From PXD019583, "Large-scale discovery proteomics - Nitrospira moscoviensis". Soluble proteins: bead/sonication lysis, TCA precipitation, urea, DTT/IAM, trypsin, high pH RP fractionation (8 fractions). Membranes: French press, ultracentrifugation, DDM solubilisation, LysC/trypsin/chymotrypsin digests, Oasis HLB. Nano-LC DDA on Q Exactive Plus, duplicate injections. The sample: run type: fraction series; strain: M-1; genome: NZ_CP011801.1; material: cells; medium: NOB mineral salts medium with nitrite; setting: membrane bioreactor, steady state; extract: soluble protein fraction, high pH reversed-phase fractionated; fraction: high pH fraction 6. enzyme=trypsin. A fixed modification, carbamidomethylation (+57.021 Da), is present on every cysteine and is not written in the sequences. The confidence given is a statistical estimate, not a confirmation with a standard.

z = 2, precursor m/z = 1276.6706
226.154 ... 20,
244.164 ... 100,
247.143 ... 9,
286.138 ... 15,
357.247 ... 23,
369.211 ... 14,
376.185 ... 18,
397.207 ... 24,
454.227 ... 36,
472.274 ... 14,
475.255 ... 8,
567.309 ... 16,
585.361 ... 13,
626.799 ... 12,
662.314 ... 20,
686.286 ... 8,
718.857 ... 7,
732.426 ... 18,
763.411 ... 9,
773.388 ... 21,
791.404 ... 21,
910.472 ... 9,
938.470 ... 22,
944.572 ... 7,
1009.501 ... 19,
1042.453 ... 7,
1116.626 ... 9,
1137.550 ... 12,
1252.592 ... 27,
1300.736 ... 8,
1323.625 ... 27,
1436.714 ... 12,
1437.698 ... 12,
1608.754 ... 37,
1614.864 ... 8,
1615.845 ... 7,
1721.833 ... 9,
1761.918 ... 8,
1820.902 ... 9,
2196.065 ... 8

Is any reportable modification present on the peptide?
Yes, specifically cyclisation to pyroglutamate on the N-terminus.

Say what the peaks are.
226.154 (y2-H2O) | 244.164 (y2) | 247.143 (VF internal) | 286.138 (LGD internal) | 357.247 (y3) | 369.211 (a4) | 376.185 (FLD internal) | 397.207 (b4) | 454.227 (b5) | 472.274 (y4) | 475.255 (DIVF internal) | 567.309 (b6) | 585.361 (y5) | 626.799 (b12^2) | 662.314 (b13^2) | 718.857 (b14^2) | 732.426 (y6) | 763.411 (y14-H2O^2) | 773.388 (b8-H2O) | 791.404 (b8) | 910.472 (a9) | 938.470 (b9) | 944.572 (y8) | 1009.501 (b10) | 1116.626 (y10) | 1137.550 (b11) | 1252.592 (b12) | 1300.736 (y12) | 1323.625 (b13) | 1436.714 (b14) | 1608.754 (b16) | 1614.864 (y15) | 1721.833 (b17) | 1761.918 (y16) | 1820.902 (b18) | 2196.065 (b21)

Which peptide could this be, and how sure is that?
[Gln->pyro-Glu]-QATIGISHFAQDALGDIVFLDLPK (high, 99%)

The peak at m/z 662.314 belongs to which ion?
That's b13^2 at m/z 662.314, in other words the first 13 residues (QATIGISHFAQDA), charge 2+.

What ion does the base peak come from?
The annotation at m/z 244.164 is y2, which stands for the last 2 residues (PK), charge 1+.